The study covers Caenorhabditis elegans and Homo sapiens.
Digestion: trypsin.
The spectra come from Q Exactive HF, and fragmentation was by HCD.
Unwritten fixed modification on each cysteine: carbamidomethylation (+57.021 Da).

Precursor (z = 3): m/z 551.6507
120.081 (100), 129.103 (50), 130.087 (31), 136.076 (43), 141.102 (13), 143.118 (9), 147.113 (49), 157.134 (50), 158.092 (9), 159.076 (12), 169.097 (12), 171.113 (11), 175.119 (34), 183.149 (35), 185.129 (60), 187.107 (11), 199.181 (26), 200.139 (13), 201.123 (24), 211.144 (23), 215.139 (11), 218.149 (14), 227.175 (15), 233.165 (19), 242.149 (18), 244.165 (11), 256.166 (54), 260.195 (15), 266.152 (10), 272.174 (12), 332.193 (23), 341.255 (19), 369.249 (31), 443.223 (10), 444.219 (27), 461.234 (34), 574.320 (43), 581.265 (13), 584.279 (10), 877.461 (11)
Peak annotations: 147.113 (y1 +K), 218.149 (y2 +A), 332.193 (y3 +N), 461.234 (y4 +E), 574.320 (y5 +I), 185.129 (b2 +IA), 256.166 (b3 +A), 369.249 (b4 +I), 129.103 (y1-H2O), 130.087 (y1-NH3), 200.139 (y2-H2O), 201.123 (y2-NH3), 443.223 (y4-H2O), 157.134 (a2), 341.255 (a4), 199.181 (int II-CO), 227.175 (int II), 242.149 (int IQ)
Proposed sequence: IAAIIQAGNNLIENAK (near certain)
Elemental formula: C72H125N21O23
Monoisotopic mass: 1651.9257 Da
Precursor error: +2.8 ppm
Bonds covered: 8 of 15
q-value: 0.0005
Species: Caenorhabditis elegans
Neutral mass: 1651.930 Da
Order not fixed by the main ion series: I1-A2, I5-L11